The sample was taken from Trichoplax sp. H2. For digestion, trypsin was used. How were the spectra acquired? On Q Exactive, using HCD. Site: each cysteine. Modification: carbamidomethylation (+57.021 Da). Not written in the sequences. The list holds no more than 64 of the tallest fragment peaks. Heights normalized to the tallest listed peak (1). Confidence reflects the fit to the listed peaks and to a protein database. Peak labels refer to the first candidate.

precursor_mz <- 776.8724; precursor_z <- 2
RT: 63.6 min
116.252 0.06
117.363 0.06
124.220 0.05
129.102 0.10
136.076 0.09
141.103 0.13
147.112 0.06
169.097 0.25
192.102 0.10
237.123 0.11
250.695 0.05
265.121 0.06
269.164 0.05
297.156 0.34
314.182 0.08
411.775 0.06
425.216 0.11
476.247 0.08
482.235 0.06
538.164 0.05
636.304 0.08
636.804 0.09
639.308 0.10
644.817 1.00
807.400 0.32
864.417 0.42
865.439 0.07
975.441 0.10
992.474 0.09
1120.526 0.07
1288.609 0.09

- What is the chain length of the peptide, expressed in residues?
  15 residues long.

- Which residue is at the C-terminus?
  K (lysine).

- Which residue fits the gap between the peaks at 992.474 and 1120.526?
  The peaks are 128.052 apart, matching glutamine (Q) with residue mass 128.059.

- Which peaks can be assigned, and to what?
  147.112 y1
476.247 y5
639.308 y6
807.400 y8
864.417 y9
992.474 y10
1120.526 y11
1288.609 y13
644.817 y13(2+)
265.121 b2
129.102 y1-18
975.441 y10-17
636.304 y13-17(2+)
237.123 a2
141.103 internal-PA-28
169.097 internal-PA
297.156 internal-PAQ
425.216 internal-PAQQ
482.235 internal-PAQQG
136.076 Y immonium
636.804 y13-17(2+) iso1

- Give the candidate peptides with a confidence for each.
  YTPAQQGPAYNSGAK
P(correct): 0.99

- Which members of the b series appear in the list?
  b2.

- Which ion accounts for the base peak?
  Peak m/z 644.817 -> y13(2+): the last 13 residues (PAQQGPAYNSGAK), charge 2+.

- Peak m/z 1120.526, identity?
  The ion y11 gives the peak at m/z 1120.526; it corresponds to the last 11 residues (QQGPAYNSGAK), charge 1+.

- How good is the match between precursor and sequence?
  theoretical_mz=776.8732; error=-1.0 ppm.